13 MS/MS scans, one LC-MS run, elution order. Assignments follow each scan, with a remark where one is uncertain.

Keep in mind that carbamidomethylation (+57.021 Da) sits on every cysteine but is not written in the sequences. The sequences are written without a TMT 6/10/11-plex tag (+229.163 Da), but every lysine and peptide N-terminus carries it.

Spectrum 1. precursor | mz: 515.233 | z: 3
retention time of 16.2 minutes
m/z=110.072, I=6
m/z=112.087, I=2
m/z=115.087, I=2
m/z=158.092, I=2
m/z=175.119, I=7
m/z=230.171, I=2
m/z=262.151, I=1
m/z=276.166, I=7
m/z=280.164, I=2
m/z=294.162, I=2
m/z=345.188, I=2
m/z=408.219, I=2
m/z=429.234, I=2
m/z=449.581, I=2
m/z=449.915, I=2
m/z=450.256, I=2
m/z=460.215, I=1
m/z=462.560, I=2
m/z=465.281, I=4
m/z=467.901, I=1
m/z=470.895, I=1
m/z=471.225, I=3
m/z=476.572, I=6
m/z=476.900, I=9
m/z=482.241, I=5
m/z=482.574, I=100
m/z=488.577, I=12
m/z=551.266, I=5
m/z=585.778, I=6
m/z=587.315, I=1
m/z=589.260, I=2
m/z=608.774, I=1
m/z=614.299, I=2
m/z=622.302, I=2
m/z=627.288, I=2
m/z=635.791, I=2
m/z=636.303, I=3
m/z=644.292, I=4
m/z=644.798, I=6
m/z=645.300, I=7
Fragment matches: 175.119 y1 +R, 276.166 y2 +T, 450.256 b2 +YG, 587.315 b3 +H, 294.162 b3++, 429.234 b5++ +NR, 551.266 b7++ +ED, 158.092 y1-NH3, 345.188 y3-H3PO4, 460.215 y4-H3PO4, 589.260 y5-H3PO4, 585.778 b8-H3PO4++, 636.303 b9-H3PO4++, 482.574 precursor-H3PO4+++, 110.072 imm. H, 112.087 imm. R-NH3, 230.171 tag ion
Interpretation: YGHNREDS[+79.9663]TR
How sure: confident, 98%
Runners-up: nothing close
From protein: G-protein coupled receptor-associated protein LMBRD2 (Lmbrd2, Q8C561) | Measured neutral mass: 1542.677 Da | Stretches of unproven order: Y1-G2, N4-R5, E6-D7

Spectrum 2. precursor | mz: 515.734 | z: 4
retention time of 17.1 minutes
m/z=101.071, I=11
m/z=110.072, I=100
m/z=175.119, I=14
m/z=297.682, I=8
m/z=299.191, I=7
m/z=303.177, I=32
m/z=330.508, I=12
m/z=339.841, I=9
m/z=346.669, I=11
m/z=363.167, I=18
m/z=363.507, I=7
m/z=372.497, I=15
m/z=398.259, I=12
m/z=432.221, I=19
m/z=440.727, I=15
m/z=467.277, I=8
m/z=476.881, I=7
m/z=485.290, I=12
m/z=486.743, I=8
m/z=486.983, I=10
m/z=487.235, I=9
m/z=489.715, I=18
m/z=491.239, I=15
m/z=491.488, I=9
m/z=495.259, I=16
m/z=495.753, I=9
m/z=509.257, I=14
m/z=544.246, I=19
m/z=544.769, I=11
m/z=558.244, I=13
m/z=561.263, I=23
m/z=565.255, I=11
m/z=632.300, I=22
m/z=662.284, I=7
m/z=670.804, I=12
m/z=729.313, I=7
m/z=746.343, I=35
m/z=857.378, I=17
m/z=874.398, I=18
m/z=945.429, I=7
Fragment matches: 175.119 y1 +R, 303.177 y2 +Q, 432.221 y3 +E, 561.263 y4 +E, 632.300 y5 +A, 746.343 y6 +N, 874.398 y7 +Q, 945.429 y8 +A, 670.804 y12++, 489.715 b7++, 558.244 b8++ +H, 372.497 b8+++, 476.881 b11+++ +AQN, 729.313 y6-NH3, 857.378 y7-NH3, 662.284 y12-NH3++, 398.259 b2-H3PO4, 485.290 b3-H3PO4, 565.255 b3-H2O, 440.727 b7-H3PO4++, 509.257 b8-H3PO4++, 544.769 b9-H3PO4++, 491.239 precursor-H3PO4++++, 101.071 imm. Q, 110.072 imm. H, 491.488 precursor-H3PO4++++ isotope
Interpretation: S[+79.9663]VSHGSNHAQNAEEQR
How sure: confident, 98%
Runners-up: nothing close
From protein: Protein PRRC2C (Prrc2c, Q3TLH4) | Measured neutral mass: 2058.907 Da | Stretches of unproven order: S1-H4, G5-N7

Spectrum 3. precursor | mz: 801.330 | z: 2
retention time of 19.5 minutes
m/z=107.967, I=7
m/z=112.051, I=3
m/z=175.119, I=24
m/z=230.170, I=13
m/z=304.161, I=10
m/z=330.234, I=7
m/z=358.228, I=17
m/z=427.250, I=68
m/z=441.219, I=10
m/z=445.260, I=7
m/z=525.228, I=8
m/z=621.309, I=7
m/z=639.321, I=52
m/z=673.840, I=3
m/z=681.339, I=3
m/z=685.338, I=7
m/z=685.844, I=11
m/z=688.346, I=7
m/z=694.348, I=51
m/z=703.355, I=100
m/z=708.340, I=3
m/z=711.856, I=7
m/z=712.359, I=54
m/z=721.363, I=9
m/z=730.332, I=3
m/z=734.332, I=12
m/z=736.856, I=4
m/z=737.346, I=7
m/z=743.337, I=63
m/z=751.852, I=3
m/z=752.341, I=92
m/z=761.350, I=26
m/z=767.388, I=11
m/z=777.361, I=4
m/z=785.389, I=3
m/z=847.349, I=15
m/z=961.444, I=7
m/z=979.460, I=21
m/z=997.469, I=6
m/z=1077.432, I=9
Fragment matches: 175.119 y1 +R, 304.161 y2 +E, 441.219 y3 +H, 639.321 y5 +PT, 1077.432 y9, 358.228 b1 +Q, 525.228 b2 +S[+79.9663], 621.309 y5-H2O, 708.340 y6-H3PO4, 979.460 y9-H3PO4, 427.250 b2-H3PO4, 330.234 a1, 752.341 precursor-H3PO4++, 230.170 tag ion
Interpretation: QS[+79.9663]PSSS[+79.9663]PTHER
How sure: probable, 90%
Runners-up: nothing close
From protein: Choline-phosphate cytidylyltransferase A (Pcyt1a, P49586) | Measured neutral mass: 1600.645 Da | Stretches of unproven order: P3-S6, P7-T8

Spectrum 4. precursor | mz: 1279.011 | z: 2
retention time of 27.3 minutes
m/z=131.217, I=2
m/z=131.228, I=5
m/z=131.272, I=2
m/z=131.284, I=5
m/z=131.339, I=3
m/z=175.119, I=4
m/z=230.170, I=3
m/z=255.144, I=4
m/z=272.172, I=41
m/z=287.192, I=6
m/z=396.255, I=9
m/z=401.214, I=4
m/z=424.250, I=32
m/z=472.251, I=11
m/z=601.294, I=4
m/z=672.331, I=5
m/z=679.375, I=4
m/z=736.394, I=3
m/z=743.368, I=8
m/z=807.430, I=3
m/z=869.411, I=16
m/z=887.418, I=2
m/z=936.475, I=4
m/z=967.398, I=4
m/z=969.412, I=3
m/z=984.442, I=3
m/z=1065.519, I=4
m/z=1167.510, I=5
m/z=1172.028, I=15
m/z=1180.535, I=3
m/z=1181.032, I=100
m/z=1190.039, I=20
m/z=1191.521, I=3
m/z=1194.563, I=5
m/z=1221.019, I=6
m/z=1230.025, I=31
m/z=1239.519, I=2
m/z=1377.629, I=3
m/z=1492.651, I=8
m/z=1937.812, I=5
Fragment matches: 175.119 y1 +R, 272.172 y2 +P, 401.214 y3 +E, 472.251 y4 +A, 601.294 y5 +E, 672.331 y6 +A, 743.368 y7 +A, 287.192 b1 +G, 424.250 b2 +H, 679.375 b5 +PSA, 736.394 b6 +G, 807.430 b7 +A, 936.475 b8 +E, 1065.519 b9 +E, 1194.563 b10 +E, 255.144 y2-NH3, 869.411 y9-H3PO4, 984.442 y10-H3PO4, 1377.629 b13-H3PO4, 1492.651 b14-H3PO4, 396.255 a2, 1230.025 precursor-H3PO4++, 230.170 tag ion
Interpretation: GHPSAGAEEEGGS[+79.9663]DGS[+79.9663]AAEAEPR
How sure: confident, 99%
Runners-up: nothing close
From protein: Eukaryotic translation initiation factor 3 subunit B (Eif3b, Q8JZQ9) | Measured neutral mass: 2556.007 Da | Stretches of unproven order: P3-A5, G11-S16

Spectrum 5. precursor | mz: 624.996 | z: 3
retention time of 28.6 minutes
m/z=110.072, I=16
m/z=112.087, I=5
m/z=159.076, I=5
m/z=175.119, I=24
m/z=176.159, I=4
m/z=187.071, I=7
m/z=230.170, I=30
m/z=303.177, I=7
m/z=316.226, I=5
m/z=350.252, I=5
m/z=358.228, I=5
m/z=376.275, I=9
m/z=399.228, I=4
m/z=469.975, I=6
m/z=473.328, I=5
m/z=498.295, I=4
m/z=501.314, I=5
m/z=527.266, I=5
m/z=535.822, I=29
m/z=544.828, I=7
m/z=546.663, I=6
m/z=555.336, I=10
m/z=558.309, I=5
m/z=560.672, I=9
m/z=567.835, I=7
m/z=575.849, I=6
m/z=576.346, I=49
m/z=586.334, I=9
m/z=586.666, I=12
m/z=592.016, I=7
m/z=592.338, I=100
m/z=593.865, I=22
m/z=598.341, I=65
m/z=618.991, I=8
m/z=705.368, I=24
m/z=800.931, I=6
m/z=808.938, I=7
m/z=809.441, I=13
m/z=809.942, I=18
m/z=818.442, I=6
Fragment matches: 175.119 y1 +R, 705.368 y6, 358.228 b1 +Q, 501.314 b5++, 535.822 b6-H3PO4++, 800.931 b11-H3PO4++, 592.338 precursor-H3PO4+++, 618.991 precursor-H2O+++, 112.087 imm. R-NH3, 230.170 tag ion
Interpretation: QQASKS[+79.9663]PYNGVR
How sure: probable, 85%
Runners-up: nothing close
From protein: Cyclin-L1 (Ccnl1, Q52KE7) | Measured neutral mass: 1871.966 Da | Stretches of unproven order: Q2-K5, P7-V11

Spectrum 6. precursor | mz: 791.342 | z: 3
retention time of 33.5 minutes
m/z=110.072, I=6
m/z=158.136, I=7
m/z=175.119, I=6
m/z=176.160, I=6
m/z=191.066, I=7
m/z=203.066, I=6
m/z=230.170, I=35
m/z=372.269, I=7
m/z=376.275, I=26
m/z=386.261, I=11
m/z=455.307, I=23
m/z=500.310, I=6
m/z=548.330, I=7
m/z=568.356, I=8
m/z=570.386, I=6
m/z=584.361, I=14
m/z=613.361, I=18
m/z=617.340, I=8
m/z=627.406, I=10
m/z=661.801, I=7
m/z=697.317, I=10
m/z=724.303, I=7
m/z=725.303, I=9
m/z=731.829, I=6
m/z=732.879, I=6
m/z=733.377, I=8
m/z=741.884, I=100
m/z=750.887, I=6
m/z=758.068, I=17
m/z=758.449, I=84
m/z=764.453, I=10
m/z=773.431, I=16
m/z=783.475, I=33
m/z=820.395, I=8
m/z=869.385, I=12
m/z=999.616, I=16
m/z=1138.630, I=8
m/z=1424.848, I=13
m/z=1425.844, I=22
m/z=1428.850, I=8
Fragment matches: 191.066 y2 +DG, 661.801 b9++, 697.317 b10++ +A, 869.385 b13++ +SQE, 731.829 b11-H2O++, 820.395 b13-H3PO4++, 110.072 imm. H, 230.170 tag ion
Interpretation: IHRSSSS[+79.9663]EEASQELESDDG
How sure: unlikely, 20%
Runners-up: IHRSSS[+79.9663]SEEASQELESDDG, unlikely, 15%; IHRSS[+79.9663]SSEEASQELESDDG, unlikely, 10%; IHRS[+79.9663]SSSEEASQELESDDG, unlikely, 5%
The fragments leave the site open.
Measured neutral mass: 2371.004 Da

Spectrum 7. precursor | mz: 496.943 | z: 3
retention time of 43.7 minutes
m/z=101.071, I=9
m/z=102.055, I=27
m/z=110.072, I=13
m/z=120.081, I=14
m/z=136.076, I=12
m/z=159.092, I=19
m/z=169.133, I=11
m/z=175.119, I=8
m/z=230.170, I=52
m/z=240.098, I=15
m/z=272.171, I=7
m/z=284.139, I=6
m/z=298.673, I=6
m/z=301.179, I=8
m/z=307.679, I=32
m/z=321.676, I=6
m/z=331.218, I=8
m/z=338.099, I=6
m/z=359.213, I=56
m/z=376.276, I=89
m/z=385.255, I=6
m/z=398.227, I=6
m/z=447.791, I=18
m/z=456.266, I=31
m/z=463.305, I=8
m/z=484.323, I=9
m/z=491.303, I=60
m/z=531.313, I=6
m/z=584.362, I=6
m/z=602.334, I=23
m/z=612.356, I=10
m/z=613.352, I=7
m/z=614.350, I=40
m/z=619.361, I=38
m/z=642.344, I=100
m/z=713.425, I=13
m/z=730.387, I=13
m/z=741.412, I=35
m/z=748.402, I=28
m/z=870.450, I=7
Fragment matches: 376.276 y1 +K, 491.303 y2 +D, 619.361 y3 +Q, 748.402 y4 +E, 359.213 b1 +E, 456.266 b2 +P, 642.344 b3 +W, 741.412 b4 +V, 870.450 b5 +E, 602.334 y3-NH3, 301.179 y3-H2O++, 730.387 y4-H2O, 331.218 a1, 614.350 a3, 284.139 PW internal, 101.071 imm. Q, 102.055 imm. E, 159.092 imm. W, 230.170 tag ion
Interpretation: EPWVEQDK
How sure: confident, 99%
Runners-up: nothing close
From protein: 4-hydroxyphenylpyruvate dioxygenase (Hpd, P49429) | Measured neutral mass: 1487.807 Da | Stretches of unproven order: none

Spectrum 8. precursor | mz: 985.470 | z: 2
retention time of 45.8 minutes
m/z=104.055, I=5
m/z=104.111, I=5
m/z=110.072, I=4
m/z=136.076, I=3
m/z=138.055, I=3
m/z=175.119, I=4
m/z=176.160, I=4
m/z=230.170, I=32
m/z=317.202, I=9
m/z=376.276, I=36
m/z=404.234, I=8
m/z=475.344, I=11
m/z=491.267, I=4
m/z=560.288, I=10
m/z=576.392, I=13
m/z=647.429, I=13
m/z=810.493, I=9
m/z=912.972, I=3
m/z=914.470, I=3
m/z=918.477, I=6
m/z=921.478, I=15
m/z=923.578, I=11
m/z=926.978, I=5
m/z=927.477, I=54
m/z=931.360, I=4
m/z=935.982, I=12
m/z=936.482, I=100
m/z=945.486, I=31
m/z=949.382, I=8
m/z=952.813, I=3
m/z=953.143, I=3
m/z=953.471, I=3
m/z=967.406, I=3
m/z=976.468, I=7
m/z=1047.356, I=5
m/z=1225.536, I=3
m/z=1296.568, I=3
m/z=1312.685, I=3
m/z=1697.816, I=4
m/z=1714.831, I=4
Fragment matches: 376.276 y1 +K, 475.344 y2 +V, 576.392 y3 +T, 647.429 y4 +A, 810.493 y5 +Y, 923.578 y6 +L, 1312.685 y9 +CND, 317.202 b1 +S, 404.234 b2 +S, 491.267 b3 +S, 1047.356 b7, 560.288 b4-H3PO4, 949.382 b7-H3PO4, 1225.536 b9-H3PO4, 1296.568 b10-H3PO4, 936.482 precursor-H3PO4++, 976.468 precursor-H2O++, 136.076 imm. Y, 230.170 tag ion
Interpretation: SSSS[+79.9663]CNDLYATVK
How sure: confident, 98%
Runners-up: nothing close
From protein: Phosphoprotein associated with glycosphingolipid-enriched microdomains 1 (Pag1, Q3U1F9) | Measured neutral mass: 1968.925 Da | Stretches of unproven order: C5-D7

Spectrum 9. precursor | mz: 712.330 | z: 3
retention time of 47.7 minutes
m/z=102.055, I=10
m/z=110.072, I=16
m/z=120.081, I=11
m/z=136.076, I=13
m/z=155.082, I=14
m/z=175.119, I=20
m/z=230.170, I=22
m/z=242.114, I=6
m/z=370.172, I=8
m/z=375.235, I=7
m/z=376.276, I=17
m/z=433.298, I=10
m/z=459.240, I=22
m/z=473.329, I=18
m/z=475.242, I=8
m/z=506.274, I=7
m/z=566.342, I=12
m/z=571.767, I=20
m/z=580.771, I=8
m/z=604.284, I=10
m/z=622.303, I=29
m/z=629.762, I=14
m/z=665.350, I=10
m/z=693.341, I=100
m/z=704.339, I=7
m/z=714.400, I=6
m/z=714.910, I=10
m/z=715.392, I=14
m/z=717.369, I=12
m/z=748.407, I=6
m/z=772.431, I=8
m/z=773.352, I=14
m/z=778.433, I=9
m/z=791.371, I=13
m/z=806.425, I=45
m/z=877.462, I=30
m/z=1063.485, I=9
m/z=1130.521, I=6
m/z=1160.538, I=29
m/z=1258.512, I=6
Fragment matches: 175.119 y1 +R, 375.235 y3 +SL, 506.274 y4 +M, 1258.512 y11, 629.762 y11++, 459.240 b3 +GGD, 622.303 b4 +Y, 693.341 b5 +A, 806.425 b6 +L, 877.462 b7 +A, 704.339 y6-H3PO4, 791.371 y7-H3PO4, 1063.485 y10-H3PO4, 1160.538 y11-H3PO4, 580.771 y11-H3PO4++, 665.350 a5, 778.433 a6, 155.082 PG internal, 242.114 PGS internal, 370.172 PGSQ internal, 102.055 imm. E, 136.076 imm. Y, 230.170 tag ion
Interpretation: GGDYALAPGSQSS[+79.9663]EMSLR
How sure: probable, 85%
Runners-up: GGDYALAPGSQS[+79.9663]SEMSLR, unlikely, 15%
The fragments leave the site open.
Measured neutral mass: 2133.968 Da | Stretches of unproven order: G1-D3, P8-E14, S16-L17

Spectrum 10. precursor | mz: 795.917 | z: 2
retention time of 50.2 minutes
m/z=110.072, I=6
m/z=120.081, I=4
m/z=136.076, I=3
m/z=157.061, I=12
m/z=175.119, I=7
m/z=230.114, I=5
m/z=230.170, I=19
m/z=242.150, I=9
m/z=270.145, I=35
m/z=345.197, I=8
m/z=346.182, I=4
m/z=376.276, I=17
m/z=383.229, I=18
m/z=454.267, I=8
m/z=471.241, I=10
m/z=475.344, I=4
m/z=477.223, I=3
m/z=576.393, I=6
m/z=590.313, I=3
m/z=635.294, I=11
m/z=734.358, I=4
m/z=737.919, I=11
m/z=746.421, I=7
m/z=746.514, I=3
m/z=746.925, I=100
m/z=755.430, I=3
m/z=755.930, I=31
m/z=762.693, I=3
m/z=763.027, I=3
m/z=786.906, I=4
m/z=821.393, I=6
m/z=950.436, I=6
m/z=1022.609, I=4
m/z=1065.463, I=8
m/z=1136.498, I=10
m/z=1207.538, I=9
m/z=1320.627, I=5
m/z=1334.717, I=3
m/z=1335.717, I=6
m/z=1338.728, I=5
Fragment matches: 376.276 y1 +K, 475.344 y2 +V, 576.393 y3 +T, 1022.609 y7, 345.197 b1 +D, 471.241 b3-H3PO4, 746.925 precursor-H3PO4++, 786.906 precursor-H2O++, 120.081 imm. F, 230.170 tag ion
Interpretation: DGS[+79.9663]FEGLTVK
How sure: probable, 90%
Runners-up: nothing close
Measured neutral mass: 1589.819 Da | Stretches of unproven order: G2-S3, F4-L7

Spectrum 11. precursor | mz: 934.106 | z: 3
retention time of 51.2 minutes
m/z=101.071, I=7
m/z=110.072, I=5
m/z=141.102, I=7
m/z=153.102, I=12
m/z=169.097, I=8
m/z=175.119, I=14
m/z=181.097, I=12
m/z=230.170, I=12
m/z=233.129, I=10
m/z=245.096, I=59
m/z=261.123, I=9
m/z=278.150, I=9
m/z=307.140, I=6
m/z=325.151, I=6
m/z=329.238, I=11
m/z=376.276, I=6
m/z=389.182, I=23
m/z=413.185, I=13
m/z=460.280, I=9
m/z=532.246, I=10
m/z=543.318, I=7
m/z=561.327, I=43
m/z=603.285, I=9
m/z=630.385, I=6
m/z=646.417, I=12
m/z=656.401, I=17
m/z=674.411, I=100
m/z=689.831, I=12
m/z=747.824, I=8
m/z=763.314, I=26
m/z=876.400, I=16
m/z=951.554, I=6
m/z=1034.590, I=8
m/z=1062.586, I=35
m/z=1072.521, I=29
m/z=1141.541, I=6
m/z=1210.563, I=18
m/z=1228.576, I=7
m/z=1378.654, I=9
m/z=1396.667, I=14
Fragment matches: 175.119 y1 +R, 532.246 y5, 603.285 y6 +A, 763.314 y7 +C, 876.400 y8 +I, 1072.521 y10 +PV, 747.824 y14++, 329.238 b1 +V, 460.280 b2 +M, 561.327 b3 +T, 674.411 b4 +I, 1062.586 b7 +PYQ, 1141.541 y11-H3PO4, 1228.576 y12-H3PO4, 1396.667 y14-H3PO4, 543.318 b3-H2O, 656.401 b4-H2O, 646.417 a4, 1034.590 a7, 141.102 PA-CO internal, 169.097 PA internal, 233.129 PY-CO internal, 245.096 PM[+15.9949] internal, 261.123 PY internal, 389.182 PYQ internal, 413.185 PM[+15.9949]PA internal, 101.071 imm. Q, 230.170 tag ion
Interpretation: VMTIPYQPM[+15.9949]PASS[+79.9663]PVICAGGQDR
How sure: probable, 95%
Runners-up: VMTIPYQPM[+15.9949]PAS[+79.9663]SPVICAGGQDR, unlikely, 5%
The fragments leave the site open.
From protein: Poly(rC)-binding protein 1 (Pcbp1, P60335) | Measured neutral mass: 2799.296 Da | Stretches of unproven order: P5-Q7, P8-M9, P10-S13, P14-V15, G19-D22

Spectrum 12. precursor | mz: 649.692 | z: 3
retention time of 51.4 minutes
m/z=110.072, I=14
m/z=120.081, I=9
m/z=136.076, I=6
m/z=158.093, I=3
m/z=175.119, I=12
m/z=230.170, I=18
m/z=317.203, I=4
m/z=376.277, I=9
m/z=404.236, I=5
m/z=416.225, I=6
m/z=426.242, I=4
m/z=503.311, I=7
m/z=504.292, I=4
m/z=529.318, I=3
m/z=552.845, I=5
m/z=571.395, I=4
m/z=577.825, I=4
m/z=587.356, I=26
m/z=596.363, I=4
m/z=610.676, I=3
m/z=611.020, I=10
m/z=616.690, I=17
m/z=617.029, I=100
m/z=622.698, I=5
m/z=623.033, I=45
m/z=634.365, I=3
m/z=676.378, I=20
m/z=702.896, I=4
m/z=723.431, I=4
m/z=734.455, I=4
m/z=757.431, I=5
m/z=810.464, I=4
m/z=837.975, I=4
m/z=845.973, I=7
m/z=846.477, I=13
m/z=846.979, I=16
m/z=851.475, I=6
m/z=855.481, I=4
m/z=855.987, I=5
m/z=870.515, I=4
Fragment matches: 175.119 y1 +R, 676.378 y6, 317.203 b1 +S, 404.236 b2 +S, 503.311 b5++ +PFK, 552.845 b6++ +V, 158.093 y1-NH3, 723.431 y11-H3PO4++, 587.356 b7-H3PO4++, 617.029 precursor-H3PO4+++, 120.081 imm. F, 230.170 tag ion
Interpretation: SSPFKVS[+79.9663]PLSFGR
How sure: probable, 90%
Runners-up: nothing close
From protein: Caveolae-associated protein 2 (Cavin2, Q63918) | Measured neutral mass: 1946.054 Da | Stretches of unproven order: P3-K5, P8-G12

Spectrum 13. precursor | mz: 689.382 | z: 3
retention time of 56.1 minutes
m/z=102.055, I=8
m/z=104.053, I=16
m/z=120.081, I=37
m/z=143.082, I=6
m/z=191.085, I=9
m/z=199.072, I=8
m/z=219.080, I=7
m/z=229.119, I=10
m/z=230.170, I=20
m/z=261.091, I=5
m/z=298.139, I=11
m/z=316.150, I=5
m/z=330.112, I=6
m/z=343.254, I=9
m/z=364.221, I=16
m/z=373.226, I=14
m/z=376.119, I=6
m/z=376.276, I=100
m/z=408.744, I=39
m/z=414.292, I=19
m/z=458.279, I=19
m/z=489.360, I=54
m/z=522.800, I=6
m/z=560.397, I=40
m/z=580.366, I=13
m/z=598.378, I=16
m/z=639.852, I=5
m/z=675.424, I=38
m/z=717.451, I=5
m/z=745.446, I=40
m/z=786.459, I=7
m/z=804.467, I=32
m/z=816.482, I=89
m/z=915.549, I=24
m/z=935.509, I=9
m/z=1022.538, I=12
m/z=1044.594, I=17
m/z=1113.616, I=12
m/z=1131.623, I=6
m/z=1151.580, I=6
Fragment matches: 376.276 y1 +K, 489.360 y2 +L, 560.397 y3 +A, 675.424 y4 +D, 804.467 y5 +E, 935.509 y6 +M, 1022.538 y7 +S, 1151.580 y8 +E, 343.254 b1 +I, 414.292 b2 +A, 598.378 b4 +PS, 745.446 b5 +F, 816.482 b6 +A, 915.549 b7 +V, 1044.594 b8 +E, 1131.623 b9 +S, 786.459 y5-H2O, 580.366 b4-H2O, 1113.616 b9-H2O, 717.451 a5, 191.085 SM-CO internal, 219.080 SM internal, 229.119 VE internal, 261.091 ME internal, 298.139 VES-H2O internal, 316.150 VES internal, 376.119 MED internal, 102.055 imm. E, 104.053 imm. M, 120.081 imm. F, 230.170 tag ion
Interpretation: IAPSFAVESMEDALK
How sure: confident, 99%
Runners-up: nothing close
From protein: Carbamoyl-phosphate synthase [ammonia], mitochondrial (Cps1, Q8C196) | Measured neutral mass: 2065.124 Da | Stretches of unproven order: P3-S4

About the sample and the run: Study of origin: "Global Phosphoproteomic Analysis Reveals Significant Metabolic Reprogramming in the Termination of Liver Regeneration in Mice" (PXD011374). Sample source (organism): Mus musculus. Conditions of this sample: material: liver; extract: phosphopeptides (IMAC enrichment). The digesting enzyme was trypsin. The fragmentation method was HCD, and the measurements were made on Q Exactive Plus.